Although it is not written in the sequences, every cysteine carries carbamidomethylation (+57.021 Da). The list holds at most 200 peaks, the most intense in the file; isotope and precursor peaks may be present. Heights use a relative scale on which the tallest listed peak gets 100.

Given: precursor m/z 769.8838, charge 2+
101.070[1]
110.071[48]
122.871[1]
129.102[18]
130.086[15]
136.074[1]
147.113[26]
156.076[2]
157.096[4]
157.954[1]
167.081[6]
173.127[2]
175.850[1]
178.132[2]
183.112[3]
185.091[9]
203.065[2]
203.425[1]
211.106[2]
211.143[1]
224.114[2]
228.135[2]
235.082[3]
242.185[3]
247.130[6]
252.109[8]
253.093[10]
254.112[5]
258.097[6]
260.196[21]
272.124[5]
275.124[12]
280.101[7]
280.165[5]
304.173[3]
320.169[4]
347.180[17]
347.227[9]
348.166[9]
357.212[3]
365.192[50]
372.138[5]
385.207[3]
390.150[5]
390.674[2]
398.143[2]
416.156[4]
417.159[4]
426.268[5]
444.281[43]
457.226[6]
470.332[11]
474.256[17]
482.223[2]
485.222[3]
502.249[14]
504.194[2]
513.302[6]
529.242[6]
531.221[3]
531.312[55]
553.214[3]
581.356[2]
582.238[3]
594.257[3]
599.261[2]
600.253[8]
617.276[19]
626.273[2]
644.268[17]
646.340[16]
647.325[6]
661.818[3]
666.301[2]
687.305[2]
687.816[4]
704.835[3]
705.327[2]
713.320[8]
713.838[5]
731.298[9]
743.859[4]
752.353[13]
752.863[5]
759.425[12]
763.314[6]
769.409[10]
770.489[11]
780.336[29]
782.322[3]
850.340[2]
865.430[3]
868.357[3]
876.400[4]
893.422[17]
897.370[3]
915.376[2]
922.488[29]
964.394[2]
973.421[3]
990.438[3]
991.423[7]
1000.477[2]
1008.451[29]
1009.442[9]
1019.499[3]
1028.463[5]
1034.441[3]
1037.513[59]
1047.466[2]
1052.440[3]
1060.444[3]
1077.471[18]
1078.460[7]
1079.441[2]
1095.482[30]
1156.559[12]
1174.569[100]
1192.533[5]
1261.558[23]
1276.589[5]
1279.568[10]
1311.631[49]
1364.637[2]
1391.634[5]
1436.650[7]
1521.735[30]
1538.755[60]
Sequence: LNHHDYIDSPSLK
Confidence in the match: near certain
Modified residues: none
Calculated mass: 1537.7525 Da
Cleavages seen: 11 of 12
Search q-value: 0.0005
Precursor neutral mass: 1537.753 Da
Residues whose order the peaks leave open: L1-N2
Matched peaks: 110.071 Imm-H, 129.102 y1-H2O, 130.086 y1-NH3, 136.074 Imm-Y, 147.113 y1, 157.096 internal SP-CO, 167.081 internal SP-H2O, 185.091 internal SP, 203.065 internal DS, 211.106 b2-NH3, 224.114 internal NH-CO, 228.135 b2, 242.185 y2-H2O, 247.130 internal HH-CO, 252.109 internal NH, 253.093 internal HD, 254.112 internal SPS-H2O, 260.196 y2, 272.124 internal SPS, 275.124 internal HH, 347.180 b3-H2O, 347.227 y3, 348.166 b3-NH3, 365.192 b3, 385.207 internal SPSL, 390.150 internal HHD, 390.674 b6++, 416.156 internal HDY, 426.268 y4-H2O, 444.281 y4, 474.256 a4, 485.222 b4-NH3, 502.249 b4, 504.194 internal NHHD, 513.302 y5-H2O, 529.242 internal HDYI, 531.312 y5, 553.214 internal HHDY, 599.261 b5-H2O, 600.253 b5-NH3, 617.276 b5, 646.340 y6, 687.816 b12-H2O++, 759.425 y7, 763.314 b6-NH3, 780.336 b6, 865.430 a7, 876.400 b7-NH3, 893.422 b7, 922.488 y8, 990.438 b8-H2O, 991.423 b8-NH3, 1008.451 b8, 1019.499 y9-H2O, 1037.513 y9, 1077.471 b9-H2O, 1078.460 b9-NH3, 1095.482 b9, 1156.559 y10-H2O, 1174.569 y10, 1192.533 b10, 1261.558 b11-H2O, 1279.568 b11, 1311.631 y11, 1538.755 precursor

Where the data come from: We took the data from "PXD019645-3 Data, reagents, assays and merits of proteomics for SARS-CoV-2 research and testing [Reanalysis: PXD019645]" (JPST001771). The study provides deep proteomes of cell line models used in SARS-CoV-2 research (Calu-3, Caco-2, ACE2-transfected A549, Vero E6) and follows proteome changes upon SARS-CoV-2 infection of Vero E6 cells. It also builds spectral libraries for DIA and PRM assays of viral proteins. Sample conditions: material: cells. Cleaved with trypsin. Spectra from Orbitrap Fusion Lumos.